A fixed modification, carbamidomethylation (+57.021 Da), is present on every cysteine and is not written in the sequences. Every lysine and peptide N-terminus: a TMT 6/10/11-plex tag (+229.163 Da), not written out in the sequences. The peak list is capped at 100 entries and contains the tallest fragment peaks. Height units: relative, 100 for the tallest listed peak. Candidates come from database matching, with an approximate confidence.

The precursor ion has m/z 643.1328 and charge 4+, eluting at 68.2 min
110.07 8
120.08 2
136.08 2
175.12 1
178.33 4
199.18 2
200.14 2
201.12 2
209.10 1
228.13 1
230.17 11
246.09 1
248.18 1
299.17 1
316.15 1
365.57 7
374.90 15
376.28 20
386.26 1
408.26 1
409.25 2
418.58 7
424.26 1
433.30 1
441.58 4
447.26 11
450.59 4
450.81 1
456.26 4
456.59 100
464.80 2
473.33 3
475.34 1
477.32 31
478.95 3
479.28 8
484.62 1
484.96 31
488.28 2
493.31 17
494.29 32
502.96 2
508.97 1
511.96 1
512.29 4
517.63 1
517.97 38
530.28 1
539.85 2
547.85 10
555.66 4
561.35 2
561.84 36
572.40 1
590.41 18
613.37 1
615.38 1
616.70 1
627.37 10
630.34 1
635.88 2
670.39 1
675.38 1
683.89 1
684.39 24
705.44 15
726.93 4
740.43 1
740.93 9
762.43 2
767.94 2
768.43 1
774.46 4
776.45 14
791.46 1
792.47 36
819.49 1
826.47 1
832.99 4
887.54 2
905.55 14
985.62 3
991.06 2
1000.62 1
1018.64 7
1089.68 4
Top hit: KNGGLGHMNIALLSDLTK (99%)
Chemical formula: C105[13C]12H200N27[15N]3O31S
Theoretical neutral mass: 2568.5030 Da
Precursor error: -0.4 ppm
Cleavages seen: 14 of 17
Observed mass: 2568.502 Da
Order not fixed by the main ion series: K1-G4
Assigned peaks:
376.28	y1
477.32	y2
590.41	y3
705.44	y4
792.47	y5
905.55	y6
1018.64	y7
1089.68	y8
408.26	b4^2
464.80	b5^2
985.62	b6
493.31	b6^2
561.84	b7^2
374.90	b7^3
627.37	b8^2
418.58	b8^3
684.39	b9^2
456.59	b9^3
740.93	b10^2
494.29	b10^3
776.45	b11^2
517.97	b11^3
832.99	b12^2
555.66	b12^3
572.40	y3-H2O
774.46	y5-H2O
887.54	y6-H2O
1000.62	y7-H2O
675.38	b9-H2O^2
767.94	b11-NH3^2
200.14	internal NI-CO
201.12	internal LS
228.13	internal NI
246.09	internal MN
299.17	internal NIA
316.15	internal LSD
110.07	immonium H
230.17	cleaved tag

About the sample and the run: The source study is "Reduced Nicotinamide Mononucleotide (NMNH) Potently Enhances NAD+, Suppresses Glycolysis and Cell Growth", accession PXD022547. The sample was sourced from Homo sapiens. Experimental condition: material: cultured cells. Enzyme used for proteolysis: trypsin. MS2 spectra: HCD, acquired on Orbitrap Fusion Lumos.